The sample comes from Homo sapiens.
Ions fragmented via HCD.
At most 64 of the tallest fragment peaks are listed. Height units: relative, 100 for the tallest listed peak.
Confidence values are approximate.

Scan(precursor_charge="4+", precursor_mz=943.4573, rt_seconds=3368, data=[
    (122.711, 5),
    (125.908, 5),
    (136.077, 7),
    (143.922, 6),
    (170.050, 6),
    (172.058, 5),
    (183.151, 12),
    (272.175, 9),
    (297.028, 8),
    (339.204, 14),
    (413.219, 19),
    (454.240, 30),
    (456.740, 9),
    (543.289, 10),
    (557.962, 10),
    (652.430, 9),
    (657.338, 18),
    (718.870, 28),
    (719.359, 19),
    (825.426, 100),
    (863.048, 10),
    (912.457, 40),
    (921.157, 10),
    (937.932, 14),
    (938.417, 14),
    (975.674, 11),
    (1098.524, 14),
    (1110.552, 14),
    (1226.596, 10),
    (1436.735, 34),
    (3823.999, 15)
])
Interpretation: LMSQPLM[Oxidation]ETC[Carbamidomethyl]HSVGAAYLESLPLQDASPAGGPSSPR, probability 0.30; alternatively LM[Oxidation]SQPLMETC[Carbamidomethyl]HSVGAAYLESLPLQDASPAGGPSSPR, probability 0.30
Explained peaks (best match): y9 = 825.426, y10 = 912.457, y15 = 1436.735, y15++ = 718.870, y9++ = 413.219, y7 = 657.338, y12 = 1098.524, QPL internal = 339.204, b17-NH3++ = 938.417, b17-H2O++ = 937.932, y13 = 1226.596, y5 = 543.289, y10++ = 456.740, y2 = 272.175, imm(Y) = 136.077